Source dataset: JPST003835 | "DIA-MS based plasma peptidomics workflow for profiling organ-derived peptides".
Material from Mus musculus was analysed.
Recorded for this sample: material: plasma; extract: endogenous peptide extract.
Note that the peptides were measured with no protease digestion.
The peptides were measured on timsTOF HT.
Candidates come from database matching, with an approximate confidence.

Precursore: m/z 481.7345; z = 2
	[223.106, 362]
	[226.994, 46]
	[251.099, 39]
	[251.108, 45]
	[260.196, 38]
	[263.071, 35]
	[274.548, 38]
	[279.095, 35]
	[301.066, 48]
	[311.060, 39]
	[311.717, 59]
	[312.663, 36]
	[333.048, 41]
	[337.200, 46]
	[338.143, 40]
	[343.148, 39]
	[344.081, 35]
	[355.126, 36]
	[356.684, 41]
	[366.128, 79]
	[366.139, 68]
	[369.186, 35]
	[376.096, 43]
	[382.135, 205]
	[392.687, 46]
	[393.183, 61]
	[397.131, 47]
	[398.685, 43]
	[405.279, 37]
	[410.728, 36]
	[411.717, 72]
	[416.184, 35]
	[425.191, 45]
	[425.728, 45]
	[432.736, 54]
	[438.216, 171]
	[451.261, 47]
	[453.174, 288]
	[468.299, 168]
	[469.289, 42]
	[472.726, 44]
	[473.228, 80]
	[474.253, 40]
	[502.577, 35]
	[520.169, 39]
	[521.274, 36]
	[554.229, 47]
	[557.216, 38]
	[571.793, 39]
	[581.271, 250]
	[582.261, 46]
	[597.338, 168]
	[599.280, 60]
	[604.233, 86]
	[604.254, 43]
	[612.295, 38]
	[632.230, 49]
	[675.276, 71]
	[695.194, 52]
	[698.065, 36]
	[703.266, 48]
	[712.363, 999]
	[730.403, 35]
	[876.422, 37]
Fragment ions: y2 +KL 260.196 | y4 +HA 468.299 | y5 +E 597.338 | y6 +D 712.363 | y6^2 356.684 | y7^2 +Y 438.216 | b2 +SY 251.099 | b3 +D 366.128 | b5 +EH 632.230 | b6 +A 703.266 | b7^2 +K 416.184 | y4-17 451.261 | a2 223.106 | a5 604.233 | a6 675.276 | precursor-18^2 472.726 | int. YD 279.095 | int. HAK 337.200 | int. EHA 338.143 | int. DEH 382.135 | int. DEHA 453.174
Top hit: SYDEHAKL
Probability correct: 0.99
Next best: -
Mods: none
Theoretical neutral mass: 961.4505 Da
Precursor error: +4.1 ppm
Intensity explained: 59%
Cleavages seen: 7 of 7
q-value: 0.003
From protein: Albumin (Alb, P07724)
Precursor neutral mass: 961.454 Da
Residues whose order the peaks leave open: none